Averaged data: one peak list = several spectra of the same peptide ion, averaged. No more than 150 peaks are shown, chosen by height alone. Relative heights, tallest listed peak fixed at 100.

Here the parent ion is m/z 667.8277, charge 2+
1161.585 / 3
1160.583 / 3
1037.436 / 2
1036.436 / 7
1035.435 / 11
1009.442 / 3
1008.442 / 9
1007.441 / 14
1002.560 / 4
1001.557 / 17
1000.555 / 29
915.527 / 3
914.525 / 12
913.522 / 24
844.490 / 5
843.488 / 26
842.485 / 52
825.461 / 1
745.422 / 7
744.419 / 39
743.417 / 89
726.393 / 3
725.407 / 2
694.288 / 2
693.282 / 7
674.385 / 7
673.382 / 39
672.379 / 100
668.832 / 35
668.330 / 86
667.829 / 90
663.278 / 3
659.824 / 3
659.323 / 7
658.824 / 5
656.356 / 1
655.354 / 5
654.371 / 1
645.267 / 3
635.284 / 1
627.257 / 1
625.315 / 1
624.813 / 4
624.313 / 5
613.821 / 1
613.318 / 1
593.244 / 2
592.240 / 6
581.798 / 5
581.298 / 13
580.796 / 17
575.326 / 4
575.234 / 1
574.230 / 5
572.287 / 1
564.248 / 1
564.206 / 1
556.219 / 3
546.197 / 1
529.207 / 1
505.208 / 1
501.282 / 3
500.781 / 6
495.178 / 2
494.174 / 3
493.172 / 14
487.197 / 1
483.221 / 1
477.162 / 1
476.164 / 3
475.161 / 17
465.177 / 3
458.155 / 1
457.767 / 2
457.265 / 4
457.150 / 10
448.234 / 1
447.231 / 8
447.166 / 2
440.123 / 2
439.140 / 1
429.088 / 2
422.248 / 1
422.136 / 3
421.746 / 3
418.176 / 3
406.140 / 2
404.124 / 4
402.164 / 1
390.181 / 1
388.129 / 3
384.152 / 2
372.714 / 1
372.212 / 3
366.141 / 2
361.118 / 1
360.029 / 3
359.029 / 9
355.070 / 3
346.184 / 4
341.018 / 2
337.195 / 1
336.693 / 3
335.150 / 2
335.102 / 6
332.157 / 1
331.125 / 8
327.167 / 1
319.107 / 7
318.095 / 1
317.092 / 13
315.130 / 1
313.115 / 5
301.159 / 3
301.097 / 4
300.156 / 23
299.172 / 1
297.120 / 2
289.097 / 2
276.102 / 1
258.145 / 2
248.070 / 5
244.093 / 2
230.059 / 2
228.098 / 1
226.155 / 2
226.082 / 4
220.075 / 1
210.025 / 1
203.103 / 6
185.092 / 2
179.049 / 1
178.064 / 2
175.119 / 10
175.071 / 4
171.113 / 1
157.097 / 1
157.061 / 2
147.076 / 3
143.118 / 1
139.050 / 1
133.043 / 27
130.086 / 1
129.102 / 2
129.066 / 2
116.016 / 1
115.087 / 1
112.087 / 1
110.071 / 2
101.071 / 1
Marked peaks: 175.119 y1 +R; 346.184 y3 +GN; 447.231 y4 +T; 575.326 y5 +K; 672.379 y6 +P; 336.693 y6++; 743.417 y7 +A; 372.212 y7++; 842.485 y8 +V; 421.746 y8++; 913.522 y9 +A; 457.265 y9++; 1000.555 y10 +S; 500.781 y10++; 580.796 y11++ +C[Carbamidomethyl]; 624.313 y12++ +S; 175.071 b2 +SS; 335.102 b3 +C[Carbamidomethyl]; 422.136 b4 +S; 493.172 b5 +A; 592.240 b6 +V; 663.278 b7 +A; 654.371 y6-H2O; 655.354 y6-NH3; 725.407 y7-H2O; 726.393 y7-NH3; 825.461 y8-NH3; 572.287 y11-NH3++; 157.061 b2-H2O; 317.092 b3-H2O; 404.124 b4-H2O; 475.161 b5-H2O; 574.230 b6-H2O; 645.267 b7-H2O; 147.076 a2; 465.177 a5; 564.248 a6; 635.284 a7; 658.824 precursor-H2O++; 667.829 precursor++; 143.118 internal AV-CO; 171.113 internal AV; 220.075 internal SC[Carbamidomethyl]-CO; 226.155 internal PK; 230.059 internal SC[Carbamidomethyl]-H2O; 248.070 internal SC[Carbamidomethyl]; 258.145 internal SAV; 301.097 internal C[Carbamidomethyl]SA-H2O; 319.107 internal C[Carbamidomethyl]SA; 406.140 internal SC[Carbamidomethyl]SA; 418.176 internal C[Carbamidomethyl]SAV; 112.087 immonium R-NH3; 133.043 immonium C(cam); 318.095 b3-H2O iso1; 337.195 y6++ iso1; 372.714 y7++ iso1; 422.248 y8++ iso1; 448.234 y4 iso1; 457.767 y9++ iso1; 476.164 b5-H2O iso1; 477.162 b5-H2O iso2; 494.174 b5 iso1; 495.178 b5 iso2; 501.282 y10++ iso1; 575.234 b6-H2O iso1; 581.298 y11++ iso1; 581.798 y11++ iso2; 593.244 b6 iso1; 624.813 y12++ iso1; 625.315 y12++ iso2; 656.356 y6-NH3 iso1; 659.323 precursor-H2O++ iso1; 659.824 precursor-H2O++ iso2; 668.330 precursor++ iso1; 668.832 precursor++ iso2; 673.382 y6 iso1; 674.385 y6 iso2; 744.419 y7 iso1; 745.422 y7 iso2; 843.488 y8 iso1; 844.490 y8 iso2; 914.525 y9 iso1; 915.527 y9 iso2; 1001.557 y10 iso1; 1002.560 y10 iso2
Likeliest peptide: SSC[Carbamidomethyl]SAVAPKTGNR (near certain)
Bond coverage: 11 of 12
Protein: Keratin, type II cuticular Hb5 (KRT85, P78386)
Position in protein: 19-31
Protein's organism: Homo sapiens
Stretches of unproven order: G11-N12

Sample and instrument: This one is from Homo sapiens. The experiment used HCD for fragmentation.